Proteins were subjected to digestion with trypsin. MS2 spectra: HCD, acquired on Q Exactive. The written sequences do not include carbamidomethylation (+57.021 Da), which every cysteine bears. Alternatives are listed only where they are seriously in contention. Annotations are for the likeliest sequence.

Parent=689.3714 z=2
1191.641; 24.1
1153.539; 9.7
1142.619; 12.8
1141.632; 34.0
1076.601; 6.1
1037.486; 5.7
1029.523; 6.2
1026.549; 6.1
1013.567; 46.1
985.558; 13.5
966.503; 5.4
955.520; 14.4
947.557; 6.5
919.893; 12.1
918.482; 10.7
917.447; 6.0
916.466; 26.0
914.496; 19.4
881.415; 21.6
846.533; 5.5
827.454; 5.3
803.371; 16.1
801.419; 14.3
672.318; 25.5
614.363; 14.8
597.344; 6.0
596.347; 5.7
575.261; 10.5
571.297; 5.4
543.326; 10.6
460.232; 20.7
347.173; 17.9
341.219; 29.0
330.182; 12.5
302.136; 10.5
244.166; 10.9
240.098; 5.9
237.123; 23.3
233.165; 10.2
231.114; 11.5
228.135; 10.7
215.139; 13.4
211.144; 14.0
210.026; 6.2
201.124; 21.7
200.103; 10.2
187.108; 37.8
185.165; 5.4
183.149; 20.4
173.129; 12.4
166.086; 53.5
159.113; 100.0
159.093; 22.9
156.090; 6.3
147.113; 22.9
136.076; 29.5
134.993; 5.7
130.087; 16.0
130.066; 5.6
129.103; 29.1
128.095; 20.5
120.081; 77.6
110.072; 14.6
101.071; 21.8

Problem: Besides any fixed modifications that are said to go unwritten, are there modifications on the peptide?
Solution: No modification to report.

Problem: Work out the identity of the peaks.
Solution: 166.086 -> y1+ +F, 237.123 -> y2+ +A, 846.533 -> y7+, 947.557 -> y8+ +T, 1076.601 -> y9+ +E, 1191.641 -> y10+ +D, 187.108 -> b2+ +SV, 302.136 -> b3+ +D, 801.419 -> b7+, 914.496 -> b8+ +L, 1013.567 -> b9+ +V, 1141.632 -> b10+ +Q, 347.173 -> y3-H2O+, 159.113 -> a2+, 200.103 -> QA internal, 215.139 -> TL internal, 228.135 -> VQ internal, 341.219 -> LVQ internal, 101.071 -> Q immonium, 120.081 -> F immonium

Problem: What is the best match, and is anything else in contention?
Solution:
#1 SVDETLRLVQAF, probability 0.99

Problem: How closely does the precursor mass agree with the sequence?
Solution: The m/z calculates to 689.3723, so the error is -1.3 ppm.

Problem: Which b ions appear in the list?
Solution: b2, b3, b7, b8, b9 and b10.

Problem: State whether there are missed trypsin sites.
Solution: 1, C-terminal to R7.